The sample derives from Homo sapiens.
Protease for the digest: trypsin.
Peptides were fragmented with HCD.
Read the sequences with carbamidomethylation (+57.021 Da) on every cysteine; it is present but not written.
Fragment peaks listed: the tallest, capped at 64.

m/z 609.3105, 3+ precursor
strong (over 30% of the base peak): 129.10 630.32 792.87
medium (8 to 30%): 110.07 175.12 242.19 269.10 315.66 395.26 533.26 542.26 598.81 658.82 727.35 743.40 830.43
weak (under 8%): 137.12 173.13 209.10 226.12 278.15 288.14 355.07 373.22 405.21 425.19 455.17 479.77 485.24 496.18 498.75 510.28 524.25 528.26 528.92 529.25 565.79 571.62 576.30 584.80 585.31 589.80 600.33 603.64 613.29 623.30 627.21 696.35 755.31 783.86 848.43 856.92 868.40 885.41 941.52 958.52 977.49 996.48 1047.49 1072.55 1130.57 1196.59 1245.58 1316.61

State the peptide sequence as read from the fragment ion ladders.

For the precursor at m/z 609.3105 in charge state 3+, the neutral mass is 1824.910 Da.

With water plus a proton (19.018) as the starting point, the y ladder from the C-terminus reads:
y1 175.12: +156.10 = R
y3 405.21: +230.09 = perhaps E + T, or M + V (order unknown)
y4 533.26: +128.05 = Q
y5 630.32: +97.06 = P
y6 743.40: +113.08 = L/I
y7 830.43: +87.03 = S
y8 958.52: +128.09 = K
y10 1130.57: +172.05 = perhaps D + G (order unknown)
y11 1245.58: +115.01 = D
Spacing between the final y ion and MH+: 580.34 = a gap of unknown composition

The b-ion series, read from the N-terminus, with a start of 1.007 (one proton):
b2 242.19: +241.18 = perhaps K + L/I (order unknown)
b3 373.22: +131.03 = M
b4 510.28: +137.06 = H
b(n) 696.35: +186.07 = perhaps W, or A + D, or E + G (order unknown)
b(n) 868.40: +172.05 = perhaps D + G (order unknown)
b(n) 996.48: +128.08 = K
b(n) 1196.59: +200.11 = perhaps L/I + S, or T + V (order unknown)

Between the cleavages of b 510.28 and y 1245.58, by the precursor mass: 71.06 = A

Result: (241.18 Da)MHAD(172.05 Da)KSLPQ(230.09 Da)R, incomplete where a mass is shown. Each L may be isoleucine.

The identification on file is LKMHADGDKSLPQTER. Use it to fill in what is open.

241.18: LK, 241.179 by calculation
172.05: GD, 172.048 by calculation
230.09: TE, 230.090 by calculation
Calculated mass 1824.915 Da; observed 1824.910 Da.

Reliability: 0.99
What each peak is: immonium H at 110.07, y1 at 175.12, int(HA) at 209.10, int(PQ) at 226.12, b2 at 242.19, int(MH) at 269.10, y5 2+ at 315.66, b3 at 373.22, y3 at 405.21, int(MHAD) at 455.17, y8 2+ at 479.77, y13 3+ at 485.24, b9 2+ at 498.75, b4 at 510.28, y14 3+ at 528.92, y4 at 533.26, b10 2+ at 542.26, y10 2+ at 565.79, y15 3+ at 571.62, b11-H2O 2+ at 589.80, b11 2+ at 598.81, precursor-NH3 3+ at 603.64, y5-NH3 at 613.29, y11 2+ at 623.30, y5 at 630.32, y12 2+ at 658.82, b6 at 696.35, y13 2+ at 727.35, y6 at 743.40, y14-H2O 2+ at 783.86, y14 2+ at 792.87, y7 at 830.43, y15 2+ at 856.92, b8 at 868.40, y8 at 958.52, b9 at 996.48, y10 at 1130.57, b11 at 1196.59, y11 at 1245.58